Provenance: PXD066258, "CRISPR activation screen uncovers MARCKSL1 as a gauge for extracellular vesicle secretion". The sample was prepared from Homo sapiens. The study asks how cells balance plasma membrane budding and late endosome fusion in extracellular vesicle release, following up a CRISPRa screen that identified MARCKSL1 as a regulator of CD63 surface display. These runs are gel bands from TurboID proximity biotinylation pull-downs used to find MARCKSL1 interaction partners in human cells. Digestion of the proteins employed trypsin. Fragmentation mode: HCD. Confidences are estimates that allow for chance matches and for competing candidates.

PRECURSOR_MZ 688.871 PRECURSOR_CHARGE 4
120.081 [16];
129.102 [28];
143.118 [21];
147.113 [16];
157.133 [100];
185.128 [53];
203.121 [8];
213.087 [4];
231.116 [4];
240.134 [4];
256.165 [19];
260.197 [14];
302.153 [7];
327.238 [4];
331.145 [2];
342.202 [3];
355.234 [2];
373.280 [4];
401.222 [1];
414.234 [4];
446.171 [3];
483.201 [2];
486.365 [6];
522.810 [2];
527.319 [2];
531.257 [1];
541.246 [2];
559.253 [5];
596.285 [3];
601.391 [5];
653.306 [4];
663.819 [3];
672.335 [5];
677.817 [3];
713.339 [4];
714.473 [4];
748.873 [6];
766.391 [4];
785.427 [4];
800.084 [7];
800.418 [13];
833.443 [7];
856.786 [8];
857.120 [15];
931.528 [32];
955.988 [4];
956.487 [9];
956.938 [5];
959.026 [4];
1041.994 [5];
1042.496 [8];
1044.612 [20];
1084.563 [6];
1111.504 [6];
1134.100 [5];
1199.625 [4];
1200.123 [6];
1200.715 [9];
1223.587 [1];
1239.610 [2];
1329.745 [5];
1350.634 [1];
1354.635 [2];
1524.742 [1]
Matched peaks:
147.113 y1
260.197 y2
373.280 y3
486.365 y4
601.391 y5
714.473 y6
931.528 y8
1044.612 y9
522.810 y9++
1329.745 y12
1084.563 y19++
1134.100 y20++
1199.625 y21++
800.084 y21+++
856.786 y23+++
185.128 b2
256.165 b3
355.234 b4
129.102 y1-H2O
785.427 y14-NH3++
157.133 a2
327.238 a4
203.121 internal-VM-CO
231.116 internal-VM
302.153 internal-AVM
331.145 internal-IGC[+57.0215]
342.202 internal-LDL
401.222 internal-AVMV
414.234 internal-KEGV
446.171 internal-GC[+57.0215]LD
483.201 internal-MVDH
800.418 y21+++ isotope
857.120 y23+++ isotope
1200.123 y21++ isotope
Assignment: ALAVMVDHLESEKEGVIGC[+57.0215]LDLILK
Assignment confidence: almost certain
Modified residues: carbamidomethylation on C19 | Formula: C121H206N30O38S2 | Monoisotopic mass: 2751.4551 Da | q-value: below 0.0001 | From protein: Cytoskeleton-associated protein 5 (CKAP5, Q14008) | Precursor neutral mass: 2751.455 Da | Stretches of unproven order: A1-L2, D7-K13, E14-V16, G18-C19